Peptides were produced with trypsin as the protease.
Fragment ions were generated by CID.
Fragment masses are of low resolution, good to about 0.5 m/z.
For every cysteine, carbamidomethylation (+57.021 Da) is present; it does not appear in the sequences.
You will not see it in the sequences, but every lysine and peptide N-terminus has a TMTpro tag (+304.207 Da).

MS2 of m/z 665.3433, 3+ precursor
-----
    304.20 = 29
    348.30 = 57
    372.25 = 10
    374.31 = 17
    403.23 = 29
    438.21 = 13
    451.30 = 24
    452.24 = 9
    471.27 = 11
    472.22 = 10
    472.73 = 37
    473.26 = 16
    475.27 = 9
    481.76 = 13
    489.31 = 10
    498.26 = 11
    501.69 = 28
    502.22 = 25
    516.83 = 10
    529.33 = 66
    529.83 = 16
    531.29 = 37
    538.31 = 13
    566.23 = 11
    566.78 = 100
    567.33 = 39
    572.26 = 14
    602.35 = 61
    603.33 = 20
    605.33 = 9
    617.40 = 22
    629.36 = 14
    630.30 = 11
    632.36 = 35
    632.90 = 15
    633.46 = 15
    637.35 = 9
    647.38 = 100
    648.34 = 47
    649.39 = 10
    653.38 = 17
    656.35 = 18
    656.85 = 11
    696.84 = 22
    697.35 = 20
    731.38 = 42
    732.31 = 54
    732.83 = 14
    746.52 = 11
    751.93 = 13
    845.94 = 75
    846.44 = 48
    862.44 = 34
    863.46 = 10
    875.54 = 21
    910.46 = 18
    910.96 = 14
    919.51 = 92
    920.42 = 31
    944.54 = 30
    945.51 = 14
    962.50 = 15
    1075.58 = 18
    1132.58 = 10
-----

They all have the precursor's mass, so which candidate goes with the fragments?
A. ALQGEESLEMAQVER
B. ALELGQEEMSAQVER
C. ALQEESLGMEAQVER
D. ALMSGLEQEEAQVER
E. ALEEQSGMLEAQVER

C
Matching b and y ions: 8 for A, 9 for B, 15 for C, 6 for D and 9 for E.

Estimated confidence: very strong
Ions assigned: 566.78: b8++; 919.51: y8; 845.94: b13++; 529.33: b7-H2O++; 602.35: y5; 348.30: a1; 732.31: b11++; 731.38: y6; 531.29: y4; 632.36: b9++; 862.44: y7; 920.42: y8 M+1; 944.54: b6-H2O; 403.23: y3; 304.20: y2; 696.84: b10++; 617.40: b3; 875.54: b5; 603.33: y5 M+1; 910.46: b14++; 1075.58: b7; 962.50: b6; 538.31: b7++; 746.52: b4; 1132.58: b8; 489.31: b2; 516.83: y9++; 863.46: y7 M+1